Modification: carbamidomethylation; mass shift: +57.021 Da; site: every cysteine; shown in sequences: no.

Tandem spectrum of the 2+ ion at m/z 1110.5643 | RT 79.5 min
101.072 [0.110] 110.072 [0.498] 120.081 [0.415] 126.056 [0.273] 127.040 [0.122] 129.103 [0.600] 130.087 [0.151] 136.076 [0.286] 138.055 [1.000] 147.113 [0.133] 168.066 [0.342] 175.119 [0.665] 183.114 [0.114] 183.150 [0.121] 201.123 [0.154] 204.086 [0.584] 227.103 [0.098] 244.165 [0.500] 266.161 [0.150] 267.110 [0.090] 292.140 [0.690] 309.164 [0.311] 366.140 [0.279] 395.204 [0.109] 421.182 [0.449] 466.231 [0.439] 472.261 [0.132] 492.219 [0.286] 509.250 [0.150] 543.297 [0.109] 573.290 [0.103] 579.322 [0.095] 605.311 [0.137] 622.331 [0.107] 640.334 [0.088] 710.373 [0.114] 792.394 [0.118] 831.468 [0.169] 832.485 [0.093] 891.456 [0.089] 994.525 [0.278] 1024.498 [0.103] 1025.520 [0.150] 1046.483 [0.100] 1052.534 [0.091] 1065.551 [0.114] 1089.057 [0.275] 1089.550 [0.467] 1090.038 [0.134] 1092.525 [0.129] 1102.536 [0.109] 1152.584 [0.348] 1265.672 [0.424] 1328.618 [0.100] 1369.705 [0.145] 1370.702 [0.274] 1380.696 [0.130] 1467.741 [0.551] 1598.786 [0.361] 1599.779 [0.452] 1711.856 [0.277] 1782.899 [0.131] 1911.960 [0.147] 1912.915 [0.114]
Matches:
1) [Carbamyl]-KHEALMSDLSAYGSSIQALR (prob. 90%)
Mods: carbamylation on the N-terminus
Molecular formula: C94H154N28O32S
Protein match: Spectrin alpha chain, non-erythrocytic 1 (SPTAN1, Q13813)
Residues: 931-950
Residues whose order the peaks leave open: K1-H2, G13-L19
Fragment annotation: 292.140 b2-NH3 | 175.119 y1 | 1467.741 y14 | 110.072 imm(H) | 1599.779 y15+i | 421.182 b3-NH3 | 1265.672 y12 | 1598.786 y15 | 1152.584 y11 | 309.164 b2 | 136.076 imm(Y) | 492.219 b4-NH3 | 994.525 y9 | 1711.856 y16 | 831.468 y8 | 201.123 internal LS | 509.250 b4 | 1911.960 y18 | 605.311 b5-NH3 | 1782.899 y17 | 1380.696 y13 | 183.114 internal LS-H2O | 1065.551 y10 | 101.072 imm(Q) | 622.331 b5 | 267.110 internal HE

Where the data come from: The sample was prepared from Homo sapiens. Conditions of this sample: material: kidney tissue; method: LC-MS/MS, Q Exactive HF. The proteins had been digested by trypsin. For these spectra the fragmentation method was HCD.